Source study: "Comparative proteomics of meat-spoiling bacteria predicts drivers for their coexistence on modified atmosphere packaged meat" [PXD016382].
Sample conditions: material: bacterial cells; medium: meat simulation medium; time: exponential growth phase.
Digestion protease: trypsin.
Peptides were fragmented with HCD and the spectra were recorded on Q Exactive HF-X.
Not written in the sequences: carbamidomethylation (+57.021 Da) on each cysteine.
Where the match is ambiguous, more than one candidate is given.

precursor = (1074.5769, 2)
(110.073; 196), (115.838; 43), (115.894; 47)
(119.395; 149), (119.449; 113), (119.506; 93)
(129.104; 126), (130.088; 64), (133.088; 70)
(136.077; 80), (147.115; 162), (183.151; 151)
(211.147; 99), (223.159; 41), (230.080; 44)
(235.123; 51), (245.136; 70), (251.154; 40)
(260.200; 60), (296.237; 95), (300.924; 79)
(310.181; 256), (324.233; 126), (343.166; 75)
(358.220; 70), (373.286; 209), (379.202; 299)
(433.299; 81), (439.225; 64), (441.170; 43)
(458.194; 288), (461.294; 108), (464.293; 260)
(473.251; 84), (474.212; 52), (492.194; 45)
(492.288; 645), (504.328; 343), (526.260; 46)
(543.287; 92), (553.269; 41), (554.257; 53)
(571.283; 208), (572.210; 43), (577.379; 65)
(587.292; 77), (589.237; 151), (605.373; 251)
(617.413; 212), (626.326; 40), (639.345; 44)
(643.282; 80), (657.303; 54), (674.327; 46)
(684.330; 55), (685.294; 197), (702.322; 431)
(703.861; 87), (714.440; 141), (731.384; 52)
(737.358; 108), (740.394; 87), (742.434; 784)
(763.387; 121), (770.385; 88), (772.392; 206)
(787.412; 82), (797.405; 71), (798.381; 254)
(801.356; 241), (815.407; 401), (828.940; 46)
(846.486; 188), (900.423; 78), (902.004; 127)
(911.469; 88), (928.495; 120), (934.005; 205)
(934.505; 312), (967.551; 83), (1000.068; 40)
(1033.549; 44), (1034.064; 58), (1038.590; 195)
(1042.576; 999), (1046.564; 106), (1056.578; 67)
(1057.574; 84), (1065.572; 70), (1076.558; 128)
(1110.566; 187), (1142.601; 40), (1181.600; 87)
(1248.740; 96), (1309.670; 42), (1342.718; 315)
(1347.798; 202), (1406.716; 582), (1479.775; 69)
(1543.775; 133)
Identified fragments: immonium H 110.073 | y(1)-H2O 129.104 | y(1)-NH3 130.088 | immonium Y 136.077 | y(1) 147.115 | y(2) 310.181 | internal PLI 324.233 | b(4) 379.202 | y(3) 439.225 | internal PLIH 461.294 | a(5) 464.293 | b(5) 492.288 | a(6) 577.379 | b(6) 605.373 | y(5) 643.282 | y(13)²⁺ 703.861 | a(7) 714.440 | y(7)-CH4SO 737.358 | y(14)-CH4SO²⁺ 740.394 | b(7) 742.434 | y(14)-H2O²⁺ 763.387 | y(14)²⁺ 772.392 | y(7) 801.356 | y(15)²⁺ 828.940 | y(8) 900.423 | y(17)-CH4SO²⁺ 902.004 | b(18)-NH3²⁺ 911.469 | y(17)²⁺ 934.005 | y(17)²⁺ iso1 934.505 | b(9) 967.551 | b(10) 1038.590 | parent-CH4SO²⁺ 1042.576 | y(10)-CH4SO 1046.564 | parent-H2O²⁺ 1065.572 | y(10) 1110.566 | y(11) 1181.600 | y(12) 1309.670 | y(13)-CH4SO 1342.718 | b(13) 1347.798 | y(13) 1406.716 | y(14)-CH4SO 1479.775 | y(14) 1543.775
Best candidate: [Gln->pyro-Glu]-QAVPLIHPQAPLVGTGM[Oxidation]EYK (prob. 99%)
Mods: cyclisation to pyroglutamate on the N-terminus and oxidation on M17
Chemical formula: C98H154N24O28S
Calculated mass: 2147.1085 Da
Share of listed intensity explained: 58%
Protein's organism: Carnobacterium divergens
Order taken from the database: Q1-V3, P11-L12, G14-T15, G16-M17